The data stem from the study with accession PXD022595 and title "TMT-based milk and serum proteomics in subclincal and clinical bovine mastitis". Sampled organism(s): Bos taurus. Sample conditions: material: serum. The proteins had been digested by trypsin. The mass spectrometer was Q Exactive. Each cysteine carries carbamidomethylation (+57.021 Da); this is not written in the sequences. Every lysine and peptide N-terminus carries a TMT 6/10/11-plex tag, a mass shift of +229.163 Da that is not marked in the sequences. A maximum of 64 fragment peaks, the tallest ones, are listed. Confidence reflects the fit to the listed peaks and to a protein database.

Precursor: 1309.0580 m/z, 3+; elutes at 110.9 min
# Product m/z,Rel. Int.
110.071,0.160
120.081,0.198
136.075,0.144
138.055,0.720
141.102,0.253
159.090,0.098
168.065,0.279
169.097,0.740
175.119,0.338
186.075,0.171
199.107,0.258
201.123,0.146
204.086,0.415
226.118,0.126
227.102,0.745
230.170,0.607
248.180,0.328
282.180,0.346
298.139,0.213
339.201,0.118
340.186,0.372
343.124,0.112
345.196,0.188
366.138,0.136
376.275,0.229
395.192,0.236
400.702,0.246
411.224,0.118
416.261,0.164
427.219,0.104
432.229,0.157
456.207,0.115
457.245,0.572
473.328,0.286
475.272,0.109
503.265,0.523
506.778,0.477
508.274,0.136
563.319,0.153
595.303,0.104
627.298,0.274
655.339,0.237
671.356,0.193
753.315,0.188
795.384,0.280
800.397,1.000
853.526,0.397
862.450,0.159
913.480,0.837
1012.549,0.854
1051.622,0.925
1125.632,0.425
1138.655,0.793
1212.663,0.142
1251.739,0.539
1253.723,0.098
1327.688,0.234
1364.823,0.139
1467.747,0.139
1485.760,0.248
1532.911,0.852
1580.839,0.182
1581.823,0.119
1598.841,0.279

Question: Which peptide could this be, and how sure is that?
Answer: DSAPAELVLSDGTLPAPELSAEPAILSPTPGALVQLR (confident, 99%)

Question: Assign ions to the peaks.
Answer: 175.119 -> y1+; 416.261 -> y3+; 853.526 -> y8+; 1051.622 -> y10+; 1138.655 -> y11+; 1251.739 -> y12+; 1364.823 -> y13+; 1532.911 -> y15+; 345.196 -> b1+; 432.229 -> b2+; 503.265 -> b3+; 671.356 -> b5+; 800.397 -> b6+; 913.480 -> b7+; 1012.549 -> b8+; 1125.632 -> b9+; 1212.663 -> b10+; 1327.688 -> b11+; 1485.760 -> b13+; 1598.841 -> b14+; 1467.747 -> b13-H2O+; 1580.839 -> b14-H2O+; 475.272 -> a3+; 141.102 -> internal AP-CO; 169.097 -> internal AP; 199.107 -> internal PT; 201.123 -> internal LS; 226.118 -> internal PGA; 227.102 -> internal PE; 282.180 -> internal LPA; 298.139 -> internal PAE; 339.201 -> internal PGAL; 340.186 -> internal PEL; 395.192 -> internal PAPE; 411.224 -> internal PAEL; 427.219 -> internal PELS; 508.274 -> internal PAPEL; 595.303 -> internal PAPELS; 627.298 -> internal PELSAE; 230.170 -> cleaved tag

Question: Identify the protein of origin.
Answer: Alpha-1B-glycoprotein (A1BG, Q2KJF1), residues 296 to 332.